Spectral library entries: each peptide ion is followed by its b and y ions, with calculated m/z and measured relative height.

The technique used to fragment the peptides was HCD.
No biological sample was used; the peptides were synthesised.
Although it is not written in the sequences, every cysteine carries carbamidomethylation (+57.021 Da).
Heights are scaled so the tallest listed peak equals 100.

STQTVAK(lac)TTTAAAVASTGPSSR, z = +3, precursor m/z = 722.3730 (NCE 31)
175.119:31.3 = y1
189.087:12.7 = b2
223.622:0.9 = y4²⁺
317.146:12.6 = b3
349.183:6.5 = y3
418.193:16.1 = b4
431.225:2.1 = y9²⁺
445.235:2.2 = b8²⁺
446.236:42.3 = y4
502.262:3.1 = y11²⁺
503.257:65.7 = y5
517.262:16.6 = b5
537.781:1.0 = y12²⁺
546.283:1.3 = b10²⁺
581.801:11.3 = b11²⁺
588.299:15.7 = b6
588.304:15.7 = y13²⁺
604.305:28.6 = y6
617.320:16.0 = b12²⁺
652.838:0.6 = b13²⁺
689.352:1.1 = y15²⁺
691.337:100.0 = y7
702.372:3.2 = b14²⁺
737.891:1.2 = b15²⁺
762.374:86.5 = y8
781.407:1.3 = b16²⁺
788.415:7.1 = b7
789.410:3.0 = y16²⁺
861.442:43.8 = y9
874.463:1.4 = y18²⁺
889.463:2.6 = b8
932.480:16.6 = y10
952.484:1.2 = b20²⁺
990.510:1.7 = b9
1003.517:16.3 = y11
1039.540:0.9 = y21²⁺
1074.554:8.3 = y12
1175.601:3.2 = y13
1233.632:0.5 = b12
1276.649:3.6 = y14
1304.669:2.4 = b13
1377.697:4.6 = y15

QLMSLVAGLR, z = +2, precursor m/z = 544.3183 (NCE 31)
175.119:48.5 = y1
242.150:26.8 = b2
288.203:6.9 = y2
345.224:20.7 = y3
373.190:12.2 = b3
416.262:45.5 = y4
460.222:12.9 = b4
480.289:3.9 = y9²⁺
515.330:63.9 = y5
628.414:28.1 = y6
715.446:56.9 = y7
846.487:100.0 = y8

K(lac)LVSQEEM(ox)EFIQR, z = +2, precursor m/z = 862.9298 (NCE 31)
175.119:59.0 = y1
303.178:6.5 = y2
314.207:39.8 = b2
413.276:17.3 = b3
416.262:1.7 = y3
563.330:7.3 = y4
656.796:0.4 = y10²⁺
692.373:3.8 = y5
757.409:100.0 = b6
762.872:1.1 = y12²⁺
775.874:2.4 = b12²⁺
839.408:8.6 = y6
886.452:3.4 = b7
1033.487:6.4 = b8
1097.493:6.4 = y8
1225.552:6.3 = y9
1312.584:10.7 = y10
1422.682:2.2 = b11
1524.736:3.9 = y12

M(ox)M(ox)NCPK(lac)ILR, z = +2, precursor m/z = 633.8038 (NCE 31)
175.119:65.1 = y1
288.203:34.9 = y2
295.078:23.4 = b2
349.732:8.6 = y5²⁺
401.287:20.9 = y3
409.121:5.5 = b3
429.747:5.1 = y6²⁺
546.748:4.5 = b8²⁺
560.286:0.7 = y8²⁺
601.403:9.4 = y4
698.456:100.0 = y5
858.487:0.5 = y6
1092.489:0.4 = b8